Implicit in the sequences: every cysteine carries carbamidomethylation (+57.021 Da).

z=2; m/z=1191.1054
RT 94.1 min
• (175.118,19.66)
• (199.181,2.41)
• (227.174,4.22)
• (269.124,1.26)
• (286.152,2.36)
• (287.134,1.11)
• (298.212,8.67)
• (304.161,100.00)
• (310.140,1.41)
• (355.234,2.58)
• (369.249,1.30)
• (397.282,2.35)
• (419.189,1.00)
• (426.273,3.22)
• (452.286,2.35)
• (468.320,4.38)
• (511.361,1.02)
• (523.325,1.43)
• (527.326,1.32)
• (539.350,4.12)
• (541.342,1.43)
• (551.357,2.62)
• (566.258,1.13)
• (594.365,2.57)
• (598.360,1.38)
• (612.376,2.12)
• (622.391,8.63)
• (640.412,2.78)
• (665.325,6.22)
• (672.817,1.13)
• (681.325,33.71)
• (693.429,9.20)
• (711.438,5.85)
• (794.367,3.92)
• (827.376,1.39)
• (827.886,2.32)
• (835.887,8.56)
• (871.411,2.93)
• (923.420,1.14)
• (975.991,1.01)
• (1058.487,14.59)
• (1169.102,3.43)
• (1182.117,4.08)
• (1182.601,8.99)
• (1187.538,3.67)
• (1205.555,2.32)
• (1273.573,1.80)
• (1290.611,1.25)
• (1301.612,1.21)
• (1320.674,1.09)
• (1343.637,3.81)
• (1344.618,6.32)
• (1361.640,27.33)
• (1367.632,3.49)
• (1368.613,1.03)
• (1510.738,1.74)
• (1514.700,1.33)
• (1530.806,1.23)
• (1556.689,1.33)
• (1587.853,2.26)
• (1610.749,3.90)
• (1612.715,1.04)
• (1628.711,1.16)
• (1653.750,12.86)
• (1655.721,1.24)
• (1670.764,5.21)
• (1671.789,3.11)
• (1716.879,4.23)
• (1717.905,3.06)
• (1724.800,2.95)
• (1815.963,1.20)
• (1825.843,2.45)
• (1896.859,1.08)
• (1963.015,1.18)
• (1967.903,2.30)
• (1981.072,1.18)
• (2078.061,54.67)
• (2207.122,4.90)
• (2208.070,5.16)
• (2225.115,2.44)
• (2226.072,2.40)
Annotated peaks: y1 +R (175.118) | y2 +E (304.161) | y3 +D (419.189) | y4 +F (566.258) | y5 +V (665.325) | y6 +E (794.367) | y7 +E (923.420) | y10 +PNR (1290.611) | y11 +A (1361.640) | y11 2+ (681.325) | y14 +PPD (1670.764) | y14 2+ (835.887) | y15 2+ +A (871.411) | b2 +LL (227.174) | b3 +A (298.212) | b4 +V (397.282) | b5 +A (468.320) | b6 +A (539.350) | b7 +T (640.412) | b8 +A (711.438) | b16 (1587.853) | b17 +E (1716.879) | b18 +V (1815.963) | b19 +F (1963.015) | b20 +D (2078.061) | b21 +E (2207.122) | y2-H2O (286.152) | y2-NH3 (287.134) | y10-NH3 (1273.573) | y11-H2O (1343.637) | y11-NH3 (1344.618) | y11-NH3 2+ (672.817) | y13-NH3 (1556.689) | y14-NH3 (1653.750) | y14-NH3 2+ (827.376) | y15-NH3 (1724.800) | y16-NH3 (1825.843) | y17-NH3 (1896.859) | y18-NH3 (1967.903) | b7-H2O (622.391) | b8-H2O (693.429) | a2 (199.181) | a6 (511.361) | p-H2O 2+ (1182.117) | p-NH3 2+ (1182.601) | int PPD (310.140) | int LAVA (355.234)
Peptide call: LLAVAATAPPDAPNREEVFDER
Estimated probability: 99%
Runners-up: n/a
Monoisotopic mass: 2380.2023 Da
Bond coverage: 16 of 21
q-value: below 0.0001
Protein match: Vinculin (VCL, P18206)
Position in protein: 608-629

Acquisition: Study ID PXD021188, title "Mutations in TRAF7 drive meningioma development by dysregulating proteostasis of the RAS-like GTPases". Organism of origin: Homo sapiens. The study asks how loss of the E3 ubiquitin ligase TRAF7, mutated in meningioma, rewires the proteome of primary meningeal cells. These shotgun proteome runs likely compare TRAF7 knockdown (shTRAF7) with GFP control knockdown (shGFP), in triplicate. Sample conditions: material: primary meningeal cells; extract: tryptic digest, total proteome. The proteins were cleaved with trypsin. Source instrument: Q Exactive HF.